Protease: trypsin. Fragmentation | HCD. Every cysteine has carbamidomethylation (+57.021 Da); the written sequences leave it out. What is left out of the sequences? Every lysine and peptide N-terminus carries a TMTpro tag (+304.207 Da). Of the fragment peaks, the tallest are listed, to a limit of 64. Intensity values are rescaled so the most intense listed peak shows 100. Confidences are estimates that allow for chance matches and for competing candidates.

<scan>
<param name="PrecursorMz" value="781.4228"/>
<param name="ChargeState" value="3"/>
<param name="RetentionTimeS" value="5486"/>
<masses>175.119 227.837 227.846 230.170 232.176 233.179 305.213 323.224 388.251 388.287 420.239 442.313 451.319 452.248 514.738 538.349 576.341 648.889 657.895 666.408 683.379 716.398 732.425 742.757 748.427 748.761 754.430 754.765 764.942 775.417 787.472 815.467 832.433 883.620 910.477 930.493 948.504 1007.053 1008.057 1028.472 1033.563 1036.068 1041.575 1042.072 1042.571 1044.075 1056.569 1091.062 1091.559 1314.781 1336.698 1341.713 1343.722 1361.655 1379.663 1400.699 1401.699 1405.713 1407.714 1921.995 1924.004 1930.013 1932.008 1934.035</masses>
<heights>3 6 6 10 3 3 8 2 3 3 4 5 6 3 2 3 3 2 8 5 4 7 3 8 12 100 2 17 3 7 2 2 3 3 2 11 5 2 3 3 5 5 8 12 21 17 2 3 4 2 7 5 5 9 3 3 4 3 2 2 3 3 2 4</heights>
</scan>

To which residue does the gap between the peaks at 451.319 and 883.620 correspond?
The separation is 432.301, consistent with lysine (K) with a TMTpro tag at residue mass 432.302.

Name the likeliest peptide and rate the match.
1) DRAS[+79.9663]VDSTQDKK (99%)

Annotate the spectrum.
305.213 tag ion; 420.239 b1; 442.313 y2(2+); 451.319 y1; 514.738 b6(2+); 576.341 b2; 648.889 y6-H2O(2+); 657.895 y6(2+); 716.398 b4-H3PO4; 748.761 precursor-H3PO4(3+); 764.942 y8(2+); 775.417 precursor-H2O(3+); 815.467 b5-H3PO4; 883.620 y2; 930.493 b6-H3PO4; 1028.472 b6; 1314.781 y6; 1361.655 b10-H3PO4

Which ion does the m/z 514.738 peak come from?
Ion: b6(2+). m/z: 514.738. Corresponds to the first 6 residues (DRASVD), charge 2+.

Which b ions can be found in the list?
b1, b2 and b6.

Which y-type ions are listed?
y1, y2, y6 and y8.